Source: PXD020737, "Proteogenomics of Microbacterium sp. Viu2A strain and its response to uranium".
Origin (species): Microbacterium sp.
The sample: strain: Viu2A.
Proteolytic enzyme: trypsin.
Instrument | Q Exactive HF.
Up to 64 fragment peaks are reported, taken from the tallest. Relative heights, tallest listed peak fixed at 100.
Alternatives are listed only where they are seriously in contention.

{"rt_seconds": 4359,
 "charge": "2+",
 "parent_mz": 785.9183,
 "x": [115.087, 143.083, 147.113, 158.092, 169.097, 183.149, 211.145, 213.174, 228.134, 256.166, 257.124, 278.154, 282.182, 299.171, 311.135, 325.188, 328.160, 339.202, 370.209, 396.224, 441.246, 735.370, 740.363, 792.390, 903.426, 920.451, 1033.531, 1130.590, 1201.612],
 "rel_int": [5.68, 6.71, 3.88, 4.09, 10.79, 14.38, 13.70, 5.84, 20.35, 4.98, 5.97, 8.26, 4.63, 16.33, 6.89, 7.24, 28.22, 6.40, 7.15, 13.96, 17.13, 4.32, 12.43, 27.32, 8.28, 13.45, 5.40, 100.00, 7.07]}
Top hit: AALNAPIQGSAADIMK (confidence 99%)
Formula: C67H115N19O22S; Theoretical neutral mass: 1569.8185 Da; Precursor mass error: +2.3 ppm; Intensity explained: 82%; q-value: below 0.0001; Order taken from the database: S10-I14
Labelled peaks:
mz,ion
147.11,y1+
278.15,y2+
735.37,y7+
792.39,y8+
920.45,y9+
1033.53,y10+
1130.59,y11+
1201.61,y12+
143.08,b2+
256.17,b3+
370.21,b4+
441.25,b5+
903.43,y9-NH3+
115.09,a2+
169.10,int AP
183.15,int PI-CO
211.15,int PI
228.13,int LN
282.18,int API
299.17,int ALN
339.20,int PIQ
396.22,int LNAP